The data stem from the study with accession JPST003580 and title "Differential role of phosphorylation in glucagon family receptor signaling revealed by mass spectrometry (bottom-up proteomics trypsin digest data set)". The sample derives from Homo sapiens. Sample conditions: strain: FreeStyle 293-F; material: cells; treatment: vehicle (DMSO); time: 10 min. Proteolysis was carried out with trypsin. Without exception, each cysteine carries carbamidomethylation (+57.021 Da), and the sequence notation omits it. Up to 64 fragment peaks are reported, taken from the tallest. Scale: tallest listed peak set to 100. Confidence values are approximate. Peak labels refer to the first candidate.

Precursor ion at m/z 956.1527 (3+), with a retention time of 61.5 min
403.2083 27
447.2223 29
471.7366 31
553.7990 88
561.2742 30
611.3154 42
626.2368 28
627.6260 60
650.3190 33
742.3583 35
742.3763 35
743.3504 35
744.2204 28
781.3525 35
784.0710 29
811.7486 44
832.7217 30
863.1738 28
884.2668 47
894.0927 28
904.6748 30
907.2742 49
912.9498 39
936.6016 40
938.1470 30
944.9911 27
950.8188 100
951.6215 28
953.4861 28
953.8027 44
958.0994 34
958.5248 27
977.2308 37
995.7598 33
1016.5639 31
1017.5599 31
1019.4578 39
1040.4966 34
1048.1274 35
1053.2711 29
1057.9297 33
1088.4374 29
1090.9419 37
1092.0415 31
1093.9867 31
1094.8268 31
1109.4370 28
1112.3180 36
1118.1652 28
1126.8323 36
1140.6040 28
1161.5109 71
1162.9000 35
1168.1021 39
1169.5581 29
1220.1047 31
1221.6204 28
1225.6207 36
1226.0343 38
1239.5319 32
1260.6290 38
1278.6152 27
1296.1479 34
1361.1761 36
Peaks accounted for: 403.21 y7-NH3++ | 553.80 y9++ | 611.32 y10++ | 742.36 y12++ | 912.95 y15++ | 1140.60 y19++ | 1221.62 y10 | 1260.63 b22++ | 1296.15 b23++
Top hit: LTVDSAIARDLIDFDDRQQIYAAEK
Confidence in the match: 90%
Other possibilities: none
Modified residues: none
Monoisotopic mass: 2865.4509 Da
Error: -5.1 ppm
Intensity explained: 16%
Species: Homo sapiens